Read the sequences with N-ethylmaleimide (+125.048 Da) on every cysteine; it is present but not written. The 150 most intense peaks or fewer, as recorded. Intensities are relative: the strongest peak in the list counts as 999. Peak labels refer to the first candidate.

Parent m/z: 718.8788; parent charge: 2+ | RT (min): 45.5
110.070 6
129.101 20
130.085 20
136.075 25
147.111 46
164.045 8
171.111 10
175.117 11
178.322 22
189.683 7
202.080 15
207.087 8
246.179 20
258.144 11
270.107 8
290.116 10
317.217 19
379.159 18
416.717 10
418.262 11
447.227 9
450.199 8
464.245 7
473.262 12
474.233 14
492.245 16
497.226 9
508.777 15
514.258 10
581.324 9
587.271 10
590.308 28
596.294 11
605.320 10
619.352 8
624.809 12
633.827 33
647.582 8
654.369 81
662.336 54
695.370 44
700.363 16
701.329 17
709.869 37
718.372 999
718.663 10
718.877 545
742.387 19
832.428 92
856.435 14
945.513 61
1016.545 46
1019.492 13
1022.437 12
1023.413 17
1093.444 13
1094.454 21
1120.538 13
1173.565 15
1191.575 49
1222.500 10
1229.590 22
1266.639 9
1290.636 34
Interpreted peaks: 147.111: y1 | 246.179: y2 | 317.217: y3 | 418.262: y4 | 581.324: y5 | 695.370: y6 | 832.428: y7 | 416.717: y7(2+) | 945.513: y8 | 473.262: y8(2+) | 1016.545: y9 | 508.777: y9(2+) | 590.308: y10(2+) | 1266.639: y11 | 633.827: y11(2+) | 662.336: y12(2+) | 171.111: b2 | 258.144: b3 | 492.245: b5 | 605.320: b6 | 742.387: b7 | 856.435: b8 | 1019.492: b9 | 1120.538: b10 | 1191.575: b11 | 596.294: b11(2+) | 1290.636: b12 | 129.101: y1-18 | 130.085: y1-17 | 624.809: y11-18(2+) | 474.233: b5-18 | 1173.565: b11-18 | 464.245: a5 | 709.869: p-18(2+) | 718.877: p(2+) | 379.159: int(NYT) | 450.199: int(NYTA) | 110.070: H immonium | 136.075: Y immonium
Top candidate: LGSYALHNYTAVK (very high)
Modifications: none; Formula: C66H101N17O19; Calculated mass: 1435.7460 Da; Precursor error: -2.0 ppm; Explained intensity: 51%; Bonds covered: 12 of 12; Cleavage: one end was not made by the enzyme; Order not shown by the fragments: none

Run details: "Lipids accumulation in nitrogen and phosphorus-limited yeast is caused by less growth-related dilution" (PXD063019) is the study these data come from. Species listed for the study: Yarrowia lipolytica and Rhodotorula toruloides. Sample details: strain: IFO0880; material: cells; method: label-free data-dependent acquisition, Orbitrap Fusion Lumos. The sample was digested using trypsin. The data were collected using HCD fragmentation.